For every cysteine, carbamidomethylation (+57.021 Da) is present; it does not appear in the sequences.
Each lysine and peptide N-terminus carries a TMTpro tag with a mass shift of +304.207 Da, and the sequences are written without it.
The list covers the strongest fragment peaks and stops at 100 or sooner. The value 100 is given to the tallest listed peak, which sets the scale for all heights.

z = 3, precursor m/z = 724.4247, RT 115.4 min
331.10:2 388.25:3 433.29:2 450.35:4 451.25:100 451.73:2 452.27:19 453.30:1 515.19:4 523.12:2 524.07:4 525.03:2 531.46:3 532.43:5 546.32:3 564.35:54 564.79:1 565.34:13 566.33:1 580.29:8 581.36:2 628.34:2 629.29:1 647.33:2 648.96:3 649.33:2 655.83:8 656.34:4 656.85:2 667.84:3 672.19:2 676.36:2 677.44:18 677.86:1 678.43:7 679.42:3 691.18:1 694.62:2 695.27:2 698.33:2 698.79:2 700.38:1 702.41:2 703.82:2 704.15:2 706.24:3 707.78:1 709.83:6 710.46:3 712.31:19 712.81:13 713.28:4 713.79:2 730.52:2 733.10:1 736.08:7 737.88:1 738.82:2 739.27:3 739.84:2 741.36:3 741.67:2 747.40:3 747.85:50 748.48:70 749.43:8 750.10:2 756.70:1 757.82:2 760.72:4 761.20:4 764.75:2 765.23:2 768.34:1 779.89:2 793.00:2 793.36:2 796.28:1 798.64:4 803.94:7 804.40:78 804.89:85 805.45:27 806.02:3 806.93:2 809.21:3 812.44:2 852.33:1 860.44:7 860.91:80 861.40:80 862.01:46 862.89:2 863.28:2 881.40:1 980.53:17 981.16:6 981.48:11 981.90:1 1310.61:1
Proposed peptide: DFSNLVSQDIALLK [99%]
Modifications: only the fixed ones
Molecular formula: C86[13C]14H165N19[15N]4O29
Calculated mass: 2170.2495 Da
Precursor error: +1.3 ppm
Bonds covered: 7 of 13
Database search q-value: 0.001
Observed mass: 2170.252 Da
Fragment assignments:
m/z 451.25: y1
m/z 546.32: y2-H2O
m/z 564.35: y2
m/z 655.83: b9 2+
m/z 677.44: y3
m/z 702.41: y10 2+
m/z 712.31: b10 2+
m/z 738.82: b11-H2O 2+
m/z 747.85: b11 2+
m/z 748.48: y4
m/z 749.43: y4 M+1
m/z 804.89: b12 2+
m/z 860.91: b13 2+
m/z 980.53: b6

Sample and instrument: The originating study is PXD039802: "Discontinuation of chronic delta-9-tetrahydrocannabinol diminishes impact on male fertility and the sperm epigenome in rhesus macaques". Sample origin: Macaca mulatta. The digest was prepared with trypsin. For these measurements the instrument was Orbitrap Fusion. Fragments were measured at unit resolution, so match them within 0.5 m/z.